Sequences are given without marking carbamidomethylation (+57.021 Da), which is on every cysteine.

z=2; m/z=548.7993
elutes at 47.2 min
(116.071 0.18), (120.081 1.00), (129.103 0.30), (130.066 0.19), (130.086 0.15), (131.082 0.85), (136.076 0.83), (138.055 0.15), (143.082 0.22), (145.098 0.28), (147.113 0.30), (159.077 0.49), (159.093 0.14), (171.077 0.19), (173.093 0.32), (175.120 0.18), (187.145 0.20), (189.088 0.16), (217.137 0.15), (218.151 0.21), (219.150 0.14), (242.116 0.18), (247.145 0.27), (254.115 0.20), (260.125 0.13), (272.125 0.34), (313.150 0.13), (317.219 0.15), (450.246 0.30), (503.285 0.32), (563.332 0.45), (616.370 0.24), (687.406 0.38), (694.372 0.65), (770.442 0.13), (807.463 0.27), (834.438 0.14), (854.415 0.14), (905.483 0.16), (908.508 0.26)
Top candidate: STTLMLFAGR - almost certain, 99%
Elemental formula: C48H81N13O14S
Mass error: +8.5 ppm
Share of listed intensity explained: 33%
Cleavages seen: 6 of 9
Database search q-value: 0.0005
Neutral mass: 1095.584 Da
Peptide ends: one end was not made by the enzyme
What each peak is:
imm. F 120.081
b2-H2O 171.077
y1 175.120
b2 189.088
b3-H2O 272.125
y4 450.246
y5 563.332
y6 694.372
y7 807.463
y8 908.508

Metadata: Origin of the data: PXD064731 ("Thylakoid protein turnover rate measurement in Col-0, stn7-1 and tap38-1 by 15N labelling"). Sample origin: Arabidopsis thaliana. Recorded for this sample: strain: Col-0; genotype: wild type; treatment: 15N metabolic labelling. The digesting enzyme was trypsin. MS2 spectra: HCD, acquired on Orbitrap Exploris 240.